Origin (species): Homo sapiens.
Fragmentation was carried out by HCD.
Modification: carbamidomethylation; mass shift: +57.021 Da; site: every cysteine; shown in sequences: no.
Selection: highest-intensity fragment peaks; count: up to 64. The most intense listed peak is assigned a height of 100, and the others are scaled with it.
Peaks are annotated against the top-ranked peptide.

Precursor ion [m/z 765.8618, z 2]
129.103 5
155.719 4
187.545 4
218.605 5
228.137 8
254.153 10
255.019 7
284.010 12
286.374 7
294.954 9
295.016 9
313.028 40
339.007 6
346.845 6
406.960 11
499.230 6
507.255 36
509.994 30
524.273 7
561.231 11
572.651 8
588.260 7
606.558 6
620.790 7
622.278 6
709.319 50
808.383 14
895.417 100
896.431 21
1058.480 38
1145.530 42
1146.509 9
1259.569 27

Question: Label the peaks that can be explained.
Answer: 507.255 is y5; 622.278 is y6 +D; 709.319 is y7 +S; 808.383 is y8 +V; 895.417 is y9 +S; 1058.480 is y10 +Y; 1145.530 is y11 +S; 1259.569 is y12 +N; 254.153 is b3-H2O; 228.137 is int(IN)

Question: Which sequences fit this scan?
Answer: ASINSYSVSDGSTSR (secure)

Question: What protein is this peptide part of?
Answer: Chromodomain-helicase-DNA-binding protein 4 (CHD4, Q14839), residues 324 to 338.

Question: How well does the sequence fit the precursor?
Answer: Calc. m/z 765.8552, error +8.7 ppm.